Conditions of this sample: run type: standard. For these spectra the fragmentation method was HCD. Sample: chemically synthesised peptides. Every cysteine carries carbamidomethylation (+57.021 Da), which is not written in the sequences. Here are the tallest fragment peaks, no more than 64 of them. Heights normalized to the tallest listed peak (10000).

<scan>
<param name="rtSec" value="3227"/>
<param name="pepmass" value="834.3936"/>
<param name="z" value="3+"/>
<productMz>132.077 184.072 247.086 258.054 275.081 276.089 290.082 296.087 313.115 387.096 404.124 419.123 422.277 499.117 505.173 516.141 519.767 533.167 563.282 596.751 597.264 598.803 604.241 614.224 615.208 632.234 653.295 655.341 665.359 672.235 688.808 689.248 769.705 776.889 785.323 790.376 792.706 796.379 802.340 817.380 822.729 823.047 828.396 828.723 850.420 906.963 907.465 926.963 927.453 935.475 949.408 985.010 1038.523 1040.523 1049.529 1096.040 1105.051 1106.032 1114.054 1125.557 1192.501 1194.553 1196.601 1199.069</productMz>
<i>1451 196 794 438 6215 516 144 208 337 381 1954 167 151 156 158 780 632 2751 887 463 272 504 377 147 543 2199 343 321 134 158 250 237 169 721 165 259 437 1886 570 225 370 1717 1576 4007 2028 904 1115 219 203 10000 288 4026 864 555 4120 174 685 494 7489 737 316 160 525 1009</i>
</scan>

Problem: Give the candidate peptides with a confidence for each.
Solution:
1. NCEEVGLFNELASPFENEFKK (high)

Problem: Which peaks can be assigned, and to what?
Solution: 247.09 (a2); 258.05 (b2-NH3); 275.08 (b2); 290.08 (internal CE); 387.10 (b3-NH3); 404.12 (b3); 419.12 (internal CEE); 422.28 (y3); 505.17 (a4); 516.14 (b4-NH3); 519.77 (y8^2+); 533.17 (b4); 563.28 (y9^2+); 598.80 (y10^2+); 604.24 (a5); 614.22 (b5-H2O); 615.21 (b5-NH3); 632.23 (b5); 655.34 (y11^2+); 665.36 (y5); 672.24 (b6-NH3); 776.89 (y13^2+); 796.38 (y20^3+); 802.34 (b7); 828.40 (p-H2O^3+); 828.72 (p-NH3^3+); 850.42 (y14^2+); 906.96 (y15^2+); 907.47 (y15^2+ isotope); 926.96 (y16-NH3^2+); 935.48 (y16^2+); 949.41 (b8); 985.01 (y17^2+); 1038.52 (y8); 1040.52 (y18-H2O^2+); 1049.53 (y18^2+); 1105.05 (y19-H2O^2+); 1114.05 (y19^2+); 1125.56 (y9); 1192.50 (b10); 1196.60 (y10)